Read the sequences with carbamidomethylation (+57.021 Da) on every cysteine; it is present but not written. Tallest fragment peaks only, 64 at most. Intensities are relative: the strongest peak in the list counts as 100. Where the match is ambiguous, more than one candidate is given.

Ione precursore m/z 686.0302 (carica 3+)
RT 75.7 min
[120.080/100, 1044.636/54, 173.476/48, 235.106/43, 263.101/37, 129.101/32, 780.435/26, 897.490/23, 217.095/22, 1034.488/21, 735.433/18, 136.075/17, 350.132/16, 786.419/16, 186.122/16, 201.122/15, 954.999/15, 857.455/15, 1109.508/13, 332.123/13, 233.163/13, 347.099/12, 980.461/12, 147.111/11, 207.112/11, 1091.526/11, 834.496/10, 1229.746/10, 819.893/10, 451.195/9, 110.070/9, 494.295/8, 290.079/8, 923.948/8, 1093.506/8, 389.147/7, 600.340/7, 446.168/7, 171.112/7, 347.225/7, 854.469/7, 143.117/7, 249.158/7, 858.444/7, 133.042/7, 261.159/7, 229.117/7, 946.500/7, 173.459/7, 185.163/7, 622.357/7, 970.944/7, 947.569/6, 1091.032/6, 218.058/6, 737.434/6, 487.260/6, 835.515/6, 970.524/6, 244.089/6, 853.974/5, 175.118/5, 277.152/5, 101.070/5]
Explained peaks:
| m/z | ion |
|---|---|
| 101.070 | immonium Q |
| 120.080 | immonium F |
| 129.101 | y1-H2O+ |
| 147.111 | y1+ |
| 186.122 | internal GK |
| 201.122 | internal TV |
| 235.106 | a2+ |
| 244.089 | internal NE |
| 263.101 | b2+ |
| 332.123 | b3-H2O+ |
| 347.225 | y3+ |
| 350.132 | b3+ |
| 494.295 | y4+ |
| 622.357 | y5+ |
| 735.433 | y6+ |
| 780.435 | y14++ |
| 834.496 | y7+ |
| 853.974 | y15++ |
| 854.469 | y15++ isotope |
| 897.490 | y16++ |
| 954.999 | y17++ |
| 1044.636 | y9+ |
| 1229.746 | y11+ |
Rank 1: FDSFSNEGKPLVIQFTVK (99%)
Mods: none
Monoisotopic mass: 2055.0677 Da
Error: +0.5 ppm
Intensity explained: 54%
Cleavages seen: 12 of 17
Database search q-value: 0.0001
Protein match: Calreticulin (ROHU_007000, A0A498MMJ7)
Taxon: Labeo rohita
Order taken from the database: S5-E7, G8-K9, P10-L11, T16-V17

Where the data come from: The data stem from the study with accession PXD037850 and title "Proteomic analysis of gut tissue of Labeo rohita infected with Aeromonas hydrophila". Derived from Labeo rohita. Experimental condition: material: intestine tissue; treatment: vehicle (PBS injection); time: 48 hours post infection. Enzyme used for proteolysis: trypsin. Fragment spectra were generated by HCD and measured on Orbitrap Fusion.